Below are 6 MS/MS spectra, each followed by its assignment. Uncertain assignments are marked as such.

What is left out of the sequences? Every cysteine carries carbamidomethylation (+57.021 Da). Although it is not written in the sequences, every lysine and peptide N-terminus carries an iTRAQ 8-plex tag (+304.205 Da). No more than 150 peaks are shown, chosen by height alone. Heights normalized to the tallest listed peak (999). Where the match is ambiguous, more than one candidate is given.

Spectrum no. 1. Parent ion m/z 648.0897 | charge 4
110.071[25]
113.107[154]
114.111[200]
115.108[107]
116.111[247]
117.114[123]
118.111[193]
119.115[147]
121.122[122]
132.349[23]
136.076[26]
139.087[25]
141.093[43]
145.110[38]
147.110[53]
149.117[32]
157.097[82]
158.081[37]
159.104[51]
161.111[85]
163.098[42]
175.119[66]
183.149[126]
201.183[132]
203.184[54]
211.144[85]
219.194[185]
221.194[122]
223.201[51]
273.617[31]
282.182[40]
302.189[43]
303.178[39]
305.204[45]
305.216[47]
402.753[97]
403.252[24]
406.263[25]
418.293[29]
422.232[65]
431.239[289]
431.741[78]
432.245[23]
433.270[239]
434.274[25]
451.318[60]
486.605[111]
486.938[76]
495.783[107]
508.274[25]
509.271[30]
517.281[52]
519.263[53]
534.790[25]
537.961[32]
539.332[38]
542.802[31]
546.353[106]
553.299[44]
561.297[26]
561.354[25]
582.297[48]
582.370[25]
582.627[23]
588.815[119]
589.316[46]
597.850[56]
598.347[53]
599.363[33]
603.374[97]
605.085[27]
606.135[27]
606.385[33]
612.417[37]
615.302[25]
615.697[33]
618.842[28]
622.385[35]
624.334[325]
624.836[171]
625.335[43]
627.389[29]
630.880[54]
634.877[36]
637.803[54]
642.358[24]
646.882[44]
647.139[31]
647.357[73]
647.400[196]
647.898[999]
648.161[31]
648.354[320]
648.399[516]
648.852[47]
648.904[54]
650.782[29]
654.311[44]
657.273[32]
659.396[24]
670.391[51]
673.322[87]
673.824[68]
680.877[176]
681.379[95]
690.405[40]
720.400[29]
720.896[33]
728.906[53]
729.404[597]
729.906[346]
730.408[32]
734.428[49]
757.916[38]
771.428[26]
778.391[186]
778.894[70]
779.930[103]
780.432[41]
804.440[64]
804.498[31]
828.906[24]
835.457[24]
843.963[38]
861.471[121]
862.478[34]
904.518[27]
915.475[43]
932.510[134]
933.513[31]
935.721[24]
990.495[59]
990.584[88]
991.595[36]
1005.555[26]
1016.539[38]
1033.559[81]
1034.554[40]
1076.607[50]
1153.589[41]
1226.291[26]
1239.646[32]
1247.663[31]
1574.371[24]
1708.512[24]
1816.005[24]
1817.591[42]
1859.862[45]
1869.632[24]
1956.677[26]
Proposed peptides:
  QIGSNGATPLAADADKS[+79.9663]QR via the M+1 peak (prob. 0.99)
Mods: phosphorylation on S17 | Molecular formula: C91[13C]14H179N32[15N]2O39P | Intensity explained: 49% | Measured neutral mass: 2588.330 Da (M+1 peak)
Fragment assignments:
reporter ion 113.107
reporter ion 114.111
reporter ion 115.108
reporter ion 116.111
reporter ion 117.114
reporter ion 118.111
reporter ion 119.115
reporter ion 121.122
y1 175.119
int PL-CO 183.149
int PL 211.144
int PLA 282.182
y2 303.178
cleaved tag 305.216
y4-H3PO4++ 402.753
y4-H3PO4++ iso1 403.252
b1 433.270
b1 iso1 434.274
y6-H3PO4++ 495.783
y11+++ 519.263
b2 546.353
y7-H3PO4++ 553.299
y8-H3PO4++ 588.815
y8-H3PO4++ iso1 589.316
b3 603.374
y9-H3PO4++ 624.334
y9-H3PO4++ iso1 624.836
y9-H3PO4++ iso2 625.335
y8++ 637.803
y9++ 673.322
y9++ iso1 673.824
y10-H3PO4++ 680.877
y10-H3PO4++ iso1 681.379
b4 690.405
y11-H3PO4++ 729.404
y11-H3PO4++ iso1 729.906
y11-H3PO4++ iso2 730.408
y11++ 778.391
y11++ iso1 778.894
y12-H3PO4++ 779.930
y12-H3PO4++ iso1 780.432
b5 804.440
y4-H3PO4 804.498
y12++ 828.906
y14-H3PO4++ 843.963
b6 861.471
b6 iso1 862.478
a7 904.518
b7-NH3 915.475
b7 932.510
b7 iso1 933.513
a8 1005.555
b8-NH3 1016.539
b8 1033.559
b8 iso1 1034.554
y9-H3PO4 1247.663

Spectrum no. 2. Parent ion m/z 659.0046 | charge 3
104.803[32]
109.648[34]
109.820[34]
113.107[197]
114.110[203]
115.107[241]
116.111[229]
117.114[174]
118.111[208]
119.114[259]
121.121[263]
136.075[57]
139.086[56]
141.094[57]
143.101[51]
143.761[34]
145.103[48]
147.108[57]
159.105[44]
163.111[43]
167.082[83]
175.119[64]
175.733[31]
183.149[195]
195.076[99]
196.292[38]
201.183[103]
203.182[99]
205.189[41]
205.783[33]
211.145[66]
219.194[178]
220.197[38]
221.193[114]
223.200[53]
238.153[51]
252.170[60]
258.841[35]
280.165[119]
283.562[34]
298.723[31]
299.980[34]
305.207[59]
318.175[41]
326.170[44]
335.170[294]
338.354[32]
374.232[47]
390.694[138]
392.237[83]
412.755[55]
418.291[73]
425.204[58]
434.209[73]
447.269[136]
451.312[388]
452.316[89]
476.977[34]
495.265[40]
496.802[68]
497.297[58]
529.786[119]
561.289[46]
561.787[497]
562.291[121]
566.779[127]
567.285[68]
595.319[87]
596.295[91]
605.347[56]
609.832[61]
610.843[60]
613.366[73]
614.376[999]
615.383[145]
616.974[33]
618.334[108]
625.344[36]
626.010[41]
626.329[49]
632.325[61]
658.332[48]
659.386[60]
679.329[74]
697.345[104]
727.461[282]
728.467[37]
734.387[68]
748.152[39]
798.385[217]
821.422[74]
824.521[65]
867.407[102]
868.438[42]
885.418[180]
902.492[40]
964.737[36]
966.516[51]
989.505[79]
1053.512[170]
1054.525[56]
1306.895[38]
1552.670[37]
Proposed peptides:
  SM[+15.9949]GTTSVS[+79.9663]PIYK (prob. 0.99)
Mods: oxidation on M2 and phosphorylation on S8 | Molecular formula: C69[13C]14H140N19[15N]2O29PS | Intensity explained: 52% | Measured neutral mass: 1973.992 Da
Fragment assignments:
reporter ion 113.107
reporter ion 114.110
reporter ion 115.107
reporter ion 116.111
reporter ion 117.114
reporter ion 118.111
reporter ion 119.114
reporter ion 121.121
Imm-Y 136.075
cleaved tag 305.207
b1 392.237
y4++ 412.755
y5-H3PO4++ 447.269
y1 451.312
y1 iso1 452.316
y6-H3PO4++ 496.802
y6-H3PO4++ iso1 497.297
b3 596.295
y2 614.376
y2 iso1 615.383
parent-H3PO4+++ 626.329
b4-H2O 679.329
b4 697.345
y3 727.461
y3 iso1 728.467
b5-CH4SO 734.387
b5 798.385
b6-CH4SO 821.422
y4 824.521
b6-H2O 867.407
b6 885.418
b8-H3PO4 1053.512
b8-H3PO4 iso1 1054.525

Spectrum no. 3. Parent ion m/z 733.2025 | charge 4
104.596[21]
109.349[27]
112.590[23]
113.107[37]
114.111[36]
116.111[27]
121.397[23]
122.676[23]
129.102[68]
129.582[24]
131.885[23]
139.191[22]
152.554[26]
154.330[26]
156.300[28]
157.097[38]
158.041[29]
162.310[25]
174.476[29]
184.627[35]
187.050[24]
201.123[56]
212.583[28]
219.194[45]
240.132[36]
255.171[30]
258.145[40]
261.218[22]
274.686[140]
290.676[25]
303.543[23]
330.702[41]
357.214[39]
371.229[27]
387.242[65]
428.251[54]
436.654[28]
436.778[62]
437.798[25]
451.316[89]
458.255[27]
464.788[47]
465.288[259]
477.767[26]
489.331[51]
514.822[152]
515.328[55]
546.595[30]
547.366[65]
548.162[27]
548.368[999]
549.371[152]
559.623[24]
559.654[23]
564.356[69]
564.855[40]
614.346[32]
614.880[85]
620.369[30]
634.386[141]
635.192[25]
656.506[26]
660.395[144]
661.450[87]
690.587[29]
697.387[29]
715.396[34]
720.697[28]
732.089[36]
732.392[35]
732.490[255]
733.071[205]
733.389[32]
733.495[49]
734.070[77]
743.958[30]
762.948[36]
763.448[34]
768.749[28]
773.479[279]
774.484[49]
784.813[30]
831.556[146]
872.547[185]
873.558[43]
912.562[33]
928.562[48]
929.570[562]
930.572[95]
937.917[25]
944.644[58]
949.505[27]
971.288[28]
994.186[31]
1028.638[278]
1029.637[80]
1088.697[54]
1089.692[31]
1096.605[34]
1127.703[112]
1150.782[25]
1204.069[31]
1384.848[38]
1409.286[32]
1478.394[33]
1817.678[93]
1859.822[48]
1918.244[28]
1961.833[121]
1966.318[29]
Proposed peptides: none found
Measured neutral mass: 2928.781 Da

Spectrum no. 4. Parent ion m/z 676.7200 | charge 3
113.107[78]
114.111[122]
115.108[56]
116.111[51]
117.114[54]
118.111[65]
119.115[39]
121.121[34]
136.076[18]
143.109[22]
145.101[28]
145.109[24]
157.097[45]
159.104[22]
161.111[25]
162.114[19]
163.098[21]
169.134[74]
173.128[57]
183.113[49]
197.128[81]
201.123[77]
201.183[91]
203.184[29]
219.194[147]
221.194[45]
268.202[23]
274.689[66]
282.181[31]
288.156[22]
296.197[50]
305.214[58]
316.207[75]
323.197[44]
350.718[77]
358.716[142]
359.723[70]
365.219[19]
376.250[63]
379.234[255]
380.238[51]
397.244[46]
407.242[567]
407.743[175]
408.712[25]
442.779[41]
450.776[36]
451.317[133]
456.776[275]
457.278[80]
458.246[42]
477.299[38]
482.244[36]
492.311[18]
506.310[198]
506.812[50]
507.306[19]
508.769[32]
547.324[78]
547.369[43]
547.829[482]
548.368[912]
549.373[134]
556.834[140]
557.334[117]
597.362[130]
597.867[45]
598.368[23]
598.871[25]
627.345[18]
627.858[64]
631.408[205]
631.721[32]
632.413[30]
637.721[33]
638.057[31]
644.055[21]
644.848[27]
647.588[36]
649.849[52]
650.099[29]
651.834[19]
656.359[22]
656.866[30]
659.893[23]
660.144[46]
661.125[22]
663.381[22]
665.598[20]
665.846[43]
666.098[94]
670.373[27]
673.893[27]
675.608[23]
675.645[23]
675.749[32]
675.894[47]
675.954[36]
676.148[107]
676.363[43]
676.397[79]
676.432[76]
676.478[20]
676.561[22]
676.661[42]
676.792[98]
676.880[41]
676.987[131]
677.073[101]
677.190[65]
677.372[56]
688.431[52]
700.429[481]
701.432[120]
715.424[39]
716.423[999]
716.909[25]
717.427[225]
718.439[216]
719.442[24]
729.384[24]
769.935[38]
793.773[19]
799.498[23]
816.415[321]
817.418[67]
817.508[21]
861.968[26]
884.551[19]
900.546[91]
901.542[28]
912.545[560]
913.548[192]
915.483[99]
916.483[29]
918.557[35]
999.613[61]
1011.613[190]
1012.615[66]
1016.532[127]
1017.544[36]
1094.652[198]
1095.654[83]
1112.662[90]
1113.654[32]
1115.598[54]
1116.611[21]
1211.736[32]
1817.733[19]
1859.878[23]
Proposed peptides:
  ATAPAPVVTVST[+79.9663]PK via the M+1 peak (prob. 0.99)
Mods: phosphorylation on T12 | Molecular formula: C74[13C]14H152N21[15N]2O28P | Intensity explained: 49% | Measured neutral mass: 2027.138 Da (M+1 peak)
Fragment assignments:
reporter ion 113.107
reporter ion 114.111
reporter ion 115.108
reporter ion 116.111
reporter ion 117.114
reporter ion 118.111
reporter ion 119.115
reporter ion 121.121
int PV-CO 169.134
int VT-CO 173.128
int VT-H2O 183.113
int PV 197.128
int VT 201.123
y2++ 274.689
int TVS 288.156
int PVV 296.197
cleaved tag 305.214
y3-H3PO4++ 316.207
int PAPV 365.219
b1 376.250
int PVVT 397.244
y4++ 408.712
y1 451.317
y5++ 458.246
b2 477.299
y6++ 508.769
y2 548.368
y2 iso1 549.373
y3-H3PO4 631.408
y3-H3PO4 iso1 632.413
y9++ 656.359
y9++ iso1 656.866
a5 688.431
b5 716.423
b5 iso1 717.427
y3 729.384
y4 816.415
y4 iso1 817.418
y5-H3PO4 817.508
a7 884.551
b7 912.545
b7 iso1 913.548
y5 915.483
y5 iso1 916.483
y6-H3PO4 918.557
b8 1011.613
b8 iso1 1012.615
y6 1016.532
y6 iso1 1017.544
b9-H2O 1094.652
b9-H2O iso1 1095.654
b9 1112.662
b9 iso1 1113.654
y7 1115.598
y7 iso1 1116.611
b10 1211.736

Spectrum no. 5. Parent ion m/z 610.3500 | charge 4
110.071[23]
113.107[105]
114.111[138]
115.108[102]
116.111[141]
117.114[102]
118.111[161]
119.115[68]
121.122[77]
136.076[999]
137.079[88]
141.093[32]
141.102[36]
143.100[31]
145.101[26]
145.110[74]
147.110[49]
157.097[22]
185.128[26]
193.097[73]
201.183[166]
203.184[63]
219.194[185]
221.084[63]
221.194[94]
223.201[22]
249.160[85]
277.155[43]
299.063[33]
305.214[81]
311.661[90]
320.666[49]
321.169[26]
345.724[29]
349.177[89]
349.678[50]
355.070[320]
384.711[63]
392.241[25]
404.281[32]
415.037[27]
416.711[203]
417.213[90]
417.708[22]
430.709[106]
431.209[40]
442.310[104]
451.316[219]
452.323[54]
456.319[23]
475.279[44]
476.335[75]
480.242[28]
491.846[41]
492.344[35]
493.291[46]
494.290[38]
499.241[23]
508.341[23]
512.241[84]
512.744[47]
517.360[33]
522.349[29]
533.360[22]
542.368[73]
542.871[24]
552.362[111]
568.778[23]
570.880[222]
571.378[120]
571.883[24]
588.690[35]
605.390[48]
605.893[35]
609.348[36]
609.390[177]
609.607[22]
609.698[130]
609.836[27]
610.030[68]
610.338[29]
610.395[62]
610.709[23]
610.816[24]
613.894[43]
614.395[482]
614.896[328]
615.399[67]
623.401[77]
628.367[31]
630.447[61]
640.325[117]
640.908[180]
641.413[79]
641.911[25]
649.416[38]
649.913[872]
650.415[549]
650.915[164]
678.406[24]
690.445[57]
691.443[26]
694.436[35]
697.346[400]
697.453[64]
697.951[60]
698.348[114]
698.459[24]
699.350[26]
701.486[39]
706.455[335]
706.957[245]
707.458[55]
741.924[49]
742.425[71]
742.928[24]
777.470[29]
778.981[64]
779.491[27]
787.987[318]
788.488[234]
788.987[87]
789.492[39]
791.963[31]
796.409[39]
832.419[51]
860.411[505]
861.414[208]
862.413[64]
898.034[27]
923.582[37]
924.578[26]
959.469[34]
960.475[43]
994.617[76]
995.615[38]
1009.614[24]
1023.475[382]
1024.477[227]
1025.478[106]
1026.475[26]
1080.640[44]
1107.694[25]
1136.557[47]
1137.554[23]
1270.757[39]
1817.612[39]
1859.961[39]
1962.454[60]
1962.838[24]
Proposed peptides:
  STTVPRNAS[+79.9663]KRTK (prob. 0.45)
  STT[+79.9663]VPRNASKRTK (prob. 0.30)
  STTVPRNASKRT[+79.9663]K (prob. 0.10)
  ST[+79.9663]TVPRNASKRTK (prob. 0.05)
Measured neutral mass: 2437.371 Da
Fragment assignments under the best match:
reporter ion 113.107
reporter ion 114.111
reporter ion 115.108
reporter ion 116.111
reporter ion 117.114
reporter ion 118.111
reporter ion 119.115
reporter ion 121.122
cleaved tag 305.214
y3-H2O++ 345.724
b1 392.241
y1 451.316
y1 iso1 452.323
b2-H2O 475.279
b2 493.291
y2 552.362
y4++ 570.880
y4++ iso1 571.378
y4++ iso2 571.883
y5-H3PO4++ 605.390
y5-H3PO4++ iso1 605.893
y6-H3PO4++ 640.908
y6-H3PO4++ iso1 641.413
y6-H3PO4++ iso2 641.911
y3-H2O 690.445
y3-H2O iso1 691.443

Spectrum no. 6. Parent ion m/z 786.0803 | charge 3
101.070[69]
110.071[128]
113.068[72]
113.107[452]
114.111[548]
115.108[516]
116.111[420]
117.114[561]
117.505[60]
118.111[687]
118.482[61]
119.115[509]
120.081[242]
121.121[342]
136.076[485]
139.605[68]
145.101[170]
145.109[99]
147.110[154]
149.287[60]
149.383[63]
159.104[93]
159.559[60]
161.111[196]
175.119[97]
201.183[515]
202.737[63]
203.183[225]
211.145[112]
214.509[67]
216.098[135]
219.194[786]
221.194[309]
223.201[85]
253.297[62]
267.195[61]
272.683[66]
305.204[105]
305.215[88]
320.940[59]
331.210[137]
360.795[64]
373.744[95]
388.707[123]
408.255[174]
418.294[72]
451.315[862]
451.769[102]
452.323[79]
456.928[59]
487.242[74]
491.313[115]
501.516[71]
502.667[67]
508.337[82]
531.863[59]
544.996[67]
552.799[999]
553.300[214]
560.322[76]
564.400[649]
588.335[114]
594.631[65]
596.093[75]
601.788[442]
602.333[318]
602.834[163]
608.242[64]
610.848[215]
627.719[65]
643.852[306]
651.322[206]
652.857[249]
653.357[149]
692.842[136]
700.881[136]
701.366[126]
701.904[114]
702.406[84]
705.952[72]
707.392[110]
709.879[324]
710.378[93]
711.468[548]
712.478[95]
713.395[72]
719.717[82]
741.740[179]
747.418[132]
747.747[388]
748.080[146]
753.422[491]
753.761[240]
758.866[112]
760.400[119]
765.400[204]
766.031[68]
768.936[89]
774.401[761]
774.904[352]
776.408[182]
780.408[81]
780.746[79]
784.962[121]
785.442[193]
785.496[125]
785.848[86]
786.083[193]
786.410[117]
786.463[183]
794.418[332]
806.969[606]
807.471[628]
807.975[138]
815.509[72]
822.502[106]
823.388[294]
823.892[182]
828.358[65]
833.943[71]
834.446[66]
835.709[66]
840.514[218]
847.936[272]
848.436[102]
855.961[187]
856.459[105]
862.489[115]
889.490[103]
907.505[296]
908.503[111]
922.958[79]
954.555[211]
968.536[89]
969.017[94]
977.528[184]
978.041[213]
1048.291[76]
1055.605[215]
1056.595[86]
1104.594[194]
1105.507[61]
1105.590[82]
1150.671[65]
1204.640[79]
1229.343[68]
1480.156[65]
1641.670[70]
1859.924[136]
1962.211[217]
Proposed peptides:
  LRTAS[+79.9663]SSDVTNEFLK (prob. 0.90)
  LRTASS[+79.9663]SDVTNEFLK (prob. 0.05)
Mods: phosphorylation on S5 | Molecular formula: C85[13C]14H167N26[15N]2O35P | Intensity explained: 51% | Measured neutral mass: 2355.219 Da
Fragment assignments under the best match:
reporter ion 113.107
reporter ion 114.111
reporter ion 115.108
reporter ion 116.111
reporter ion 117.114
reporter ion 118.111
reporter ion 119.115
reporter ion 121.121
int TN 216.098
cleaved tag 305.215
b4++ 373.744
b5-H3PO4++ 408.255
b1 418.294
y1 451.315
b6-H3PO4++ 451.769
y1 iso1 452.323
b8-H3PO4++ 552.799
b8-H3PO4++ iso1 553.300
y2 564.400
b8++ 601.788
b9-H3PO4++ 602.333
b9-H3PO4++ iso1 602.834
b9++ 651.322
b10-H3PO4++ 652.857
b10-H3PO4++ iso1 653.357
b10-H2O++ 692.842
b11-H3PO4++ 709.879
b11-H3PO4++ iso1 710.378
y3 711.468
y3 iso1 712.478
parent-H3PO4+++ 753.422
parent-H3PO4+++ iso1 753.761
b11++ 758.866
b12-H3PO4++ 774.401
b12-H3PO4++ iso1 774.904
parent-NH3+++ 780.408
parent-NH3+++ iso1 780.746
parent+++ 786.083
parent+++ iso1 786.410
y4-H2O 822.502
b12++ 823.388
b12++ iso1 823.892
y4 840.514
b13-H3PO4++ 847.936
b13-H3PO4++ iso1 848.436
y5 954.555
y6 1055.605
y6 iso1 1056.595
b8-H3PO4 1104.594
b8-H3PO4 iso1 1105.590

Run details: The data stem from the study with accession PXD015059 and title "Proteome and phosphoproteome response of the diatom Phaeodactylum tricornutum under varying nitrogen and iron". Species: Phaeodactylum tricornutum. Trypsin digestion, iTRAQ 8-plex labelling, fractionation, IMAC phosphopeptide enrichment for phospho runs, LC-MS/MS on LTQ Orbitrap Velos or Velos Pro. Acquired on LTQ Orbitrap Velos.